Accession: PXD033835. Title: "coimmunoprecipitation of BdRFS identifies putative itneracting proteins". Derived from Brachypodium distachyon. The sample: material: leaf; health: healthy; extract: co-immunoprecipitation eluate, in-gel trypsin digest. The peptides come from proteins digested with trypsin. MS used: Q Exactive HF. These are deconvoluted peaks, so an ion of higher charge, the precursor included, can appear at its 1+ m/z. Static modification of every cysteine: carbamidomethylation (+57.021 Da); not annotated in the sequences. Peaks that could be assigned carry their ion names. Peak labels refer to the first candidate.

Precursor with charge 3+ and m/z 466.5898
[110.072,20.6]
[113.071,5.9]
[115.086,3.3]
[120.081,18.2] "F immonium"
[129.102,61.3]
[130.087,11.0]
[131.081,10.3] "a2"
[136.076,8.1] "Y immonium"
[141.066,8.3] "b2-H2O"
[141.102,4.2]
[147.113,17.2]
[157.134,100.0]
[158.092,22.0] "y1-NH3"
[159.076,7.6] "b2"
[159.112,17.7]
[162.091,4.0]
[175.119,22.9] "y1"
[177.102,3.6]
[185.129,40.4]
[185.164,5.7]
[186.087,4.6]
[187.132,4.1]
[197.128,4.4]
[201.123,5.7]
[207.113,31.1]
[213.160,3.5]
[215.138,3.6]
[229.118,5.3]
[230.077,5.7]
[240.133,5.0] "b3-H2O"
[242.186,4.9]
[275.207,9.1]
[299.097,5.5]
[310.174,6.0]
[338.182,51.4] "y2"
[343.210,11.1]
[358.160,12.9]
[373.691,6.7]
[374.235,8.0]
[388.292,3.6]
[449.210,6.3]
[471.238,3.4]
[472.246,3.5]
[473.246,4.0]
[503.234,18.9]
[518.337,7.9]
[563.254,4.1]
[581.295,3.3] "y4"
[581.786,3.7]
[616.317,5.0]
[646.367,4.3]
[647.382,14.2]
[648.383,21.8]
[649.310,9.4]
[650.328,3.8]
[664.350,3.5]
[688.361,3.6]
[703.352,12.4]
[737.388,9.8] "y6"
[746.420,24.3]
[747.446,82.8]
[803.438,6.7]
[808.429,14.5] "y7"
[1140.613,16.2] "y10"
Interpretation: ASVGFKAGVKDYR
Confidence: 0.99
Not ruled out: n/a
Calculated mass: 1396.7463 Da
Precursor mass error: +0.9 ppm
Share of listed intensity explained: 23%
Backbone bonds with an ion: 7 of 12
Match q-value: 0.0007
Measured neutral mass: 1396.748 Da